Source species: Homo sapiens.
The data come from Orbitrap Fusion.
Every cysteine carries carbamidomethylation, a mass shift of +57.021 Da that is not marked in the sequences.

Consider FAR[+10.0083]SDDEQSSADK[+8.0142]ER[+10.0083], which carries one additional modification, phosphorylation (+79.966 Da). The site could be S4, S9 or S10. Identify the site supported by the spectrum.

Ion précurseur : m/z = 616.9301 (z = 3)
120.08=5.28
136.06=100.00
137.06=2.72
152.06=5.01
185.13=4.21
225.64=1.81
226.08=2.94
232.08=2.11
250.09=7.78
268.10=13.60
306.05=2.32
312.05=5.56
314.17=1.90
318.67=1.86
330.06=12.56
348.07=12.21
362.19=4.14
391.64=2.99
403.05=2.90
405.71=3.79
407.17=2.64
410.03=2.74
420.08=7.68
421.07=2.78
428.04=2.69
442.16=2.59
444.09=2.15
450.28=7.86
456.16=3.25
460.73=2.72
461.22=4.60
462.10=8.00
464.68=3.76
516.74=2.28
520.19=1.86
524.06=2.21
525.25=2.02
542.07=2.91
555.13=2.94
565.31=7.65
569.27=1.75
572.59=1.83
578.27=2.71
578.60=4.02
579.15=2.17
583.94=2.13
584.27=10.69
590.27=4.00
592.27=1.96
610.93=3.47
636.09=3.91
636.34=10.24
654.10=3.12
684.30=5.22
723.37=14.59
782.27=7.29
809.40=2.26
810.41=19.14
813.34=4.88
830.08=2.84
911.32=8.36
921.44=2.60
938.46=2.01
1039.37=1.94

The residue carrying it is S4: FAR[+10.0083]S[+79.9663]DDEQSSADK[+8.0142]ER[+10.0083]. S4, not S9, is consistent with b6 at 782.27, y7 at 810.41 and b7 at 911.32. ion(s): y6 at 723.37, y7 at 810.41 and b7 at 911.32 | fits: S4 | does not fit: S10.

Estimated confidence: 0.99
Interpreted peaks: 185.13 [y1], 314.17 [y2], 450.28 [y3], 225.64 [y3^2+], 565.31 [y4], 636.34 [y5], 318.67 [y5^2+], 723.37 [y6], 362.19 [y6^2+], 810.41 [y7], 405.71 [y7^2+], 938.46 [y8], 782.27 [b6], 391.64 [b6^2+], 911.32 [b7], 456.16 [b7^2+], 1039.37 [b8], 520.19 [b8^2+], 921.44 [y8-17], 460.73 [y8-18^2+], 461.22 [y8-17^2+], 525.25 [y9-18^2+], 268.10 [b4-17^2+], 569.27 [b5-98], 684.30 [b6-98], 813.34 [b7-98], 407.17 [b7-98^2+], 584.27 [prec-98^3+], 610.93 [prec-18^3+], 120.08 [immonium F]